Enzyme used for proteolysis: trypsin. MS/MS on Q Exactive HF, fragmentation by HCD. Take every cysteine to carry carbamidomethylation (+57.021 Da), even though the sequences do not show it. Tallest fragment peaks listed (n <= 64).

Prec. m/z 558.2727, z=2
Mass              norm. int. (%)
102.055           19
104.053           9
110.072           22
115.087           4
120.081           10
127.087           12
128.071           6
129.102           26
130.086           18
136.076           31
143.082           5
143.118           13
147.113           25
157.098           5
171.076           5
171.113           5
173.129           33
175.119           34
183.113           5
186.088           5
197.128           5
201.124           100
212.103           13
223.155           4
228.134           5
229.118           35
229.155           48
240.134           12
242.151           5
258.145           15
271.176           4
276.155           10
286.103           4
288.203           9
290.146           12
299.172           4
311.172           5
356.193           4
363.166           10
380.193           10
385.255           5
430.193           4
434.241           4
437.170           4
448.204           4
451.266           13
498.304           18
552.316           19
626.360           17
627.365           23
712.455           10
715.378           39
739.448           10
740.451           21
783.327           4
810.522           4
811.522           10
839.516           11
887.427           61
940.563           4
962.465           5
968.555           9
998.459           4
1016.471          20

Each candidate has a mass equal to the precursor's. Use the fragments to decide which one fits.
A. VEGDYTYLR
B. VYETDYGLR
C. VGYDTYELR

A, i.e. VEGDYTYLR. Matched b and y ions stand at 8 for A, 3 for B and 4 for C.

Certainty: confident
Assignments: a2+ (201.124), y7+ (887.427), y5+ (715.378), b2+ (229.118), y1+ (175.119), Y immonium (136.076), y8+ (1016.471), y4+ (552.316), E immonium (102.055), a3+ (258.145), y3+ (451.266), y2+ (288.203), y8-H2O+ (998.459), y2-NH3+ (271.176), y3-NH3+ (434.241), GDYT internal (437.170)